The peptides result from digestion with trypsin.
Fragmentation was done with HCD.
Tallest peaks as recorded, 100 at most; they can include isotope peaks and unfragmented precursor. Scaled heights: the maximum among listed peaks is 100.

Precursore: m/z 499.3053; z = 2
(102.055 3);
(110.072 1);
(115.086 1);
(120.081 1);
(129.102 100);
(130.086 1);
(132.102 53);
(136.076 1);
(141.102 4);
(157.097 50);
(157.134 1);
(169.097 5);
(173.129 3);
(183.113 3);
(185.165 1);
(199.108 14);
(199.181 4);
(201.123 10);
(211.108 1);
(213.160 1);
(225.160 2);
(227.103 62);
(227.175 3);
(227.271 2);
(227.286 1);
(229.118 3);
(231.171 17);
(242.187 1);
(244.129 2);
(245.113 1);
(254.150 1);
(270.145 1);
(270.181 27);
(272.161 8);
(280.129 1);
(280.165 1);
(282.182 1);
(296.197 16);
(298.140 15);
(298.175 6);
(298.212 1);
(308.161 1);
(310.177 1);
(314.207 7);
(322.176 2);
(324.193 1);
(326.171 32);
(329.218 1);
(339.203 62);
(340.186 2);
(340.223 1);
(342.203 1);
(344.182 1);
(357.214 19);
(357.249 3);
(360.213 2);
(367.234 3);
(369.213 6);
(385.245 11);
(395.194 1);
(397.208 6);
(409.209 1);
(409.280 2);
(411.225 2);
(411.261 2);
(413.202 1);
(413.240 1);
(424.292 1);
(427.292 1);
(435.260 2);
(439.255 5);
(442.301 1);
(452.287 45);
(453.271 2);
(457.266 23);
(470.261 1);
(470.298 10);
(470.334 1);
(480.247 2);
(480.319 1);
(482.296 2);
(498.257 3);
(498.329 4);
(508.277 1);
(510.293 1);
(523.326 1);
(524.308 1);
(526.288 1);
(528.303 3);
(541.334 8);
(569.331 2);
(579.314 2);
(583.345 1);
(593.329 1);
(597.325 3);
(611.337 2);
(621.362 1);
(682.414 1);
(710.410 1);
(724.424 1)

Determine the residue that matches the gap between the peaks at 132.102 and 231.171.
Gap of 99.069 observed, consistent with residue mass 99.068 for valine (V).

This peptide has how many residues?
It contains 9 residues.

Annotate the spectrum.
ion	m/z
imm(E)	102.055
a1	129.102
y1	132.102
AP-CO internal	141.102
b1	157.097
AP internal	169.097
IS-CO internal	173.129
IS-H2O internal	183.113
PE-CO internal	199.108
IS internal	201.123
EV-H2O internal	211.108
y2-H2O	213.160
PE internal	227.103
EV internal	229.118
y2	231.171
a2	242.187
SLA-H2O internal	254.150
b2	270.181
SLA internal	272.161
APE-H2O internal	280.129
LAP internal	282.182
ISL-H2O internal	296.197
APE internal	298.140
PEV-H2O internal	308.161
ISL internal	314.207
PEV internal	326.171
a3	329.218
b3-H2O	339.203
y3-H2O	342.203
b3	357.214
y3	360.213
SLAP internal	369.213
ISLA internal	385.245
APEV internal	397.208
LAPE internal	411.225
y4-H2O	439.255
a4	442.301
b4-H2O	452.287
y4	457.266
b4	470.298
y5-H2O	510.293
b5-H2O	523.326
y5	528.303
b5	541.334
y7-H2O	710.410

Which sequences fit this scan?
{"[Carbamyl]-IISLAPEVL": 0.90}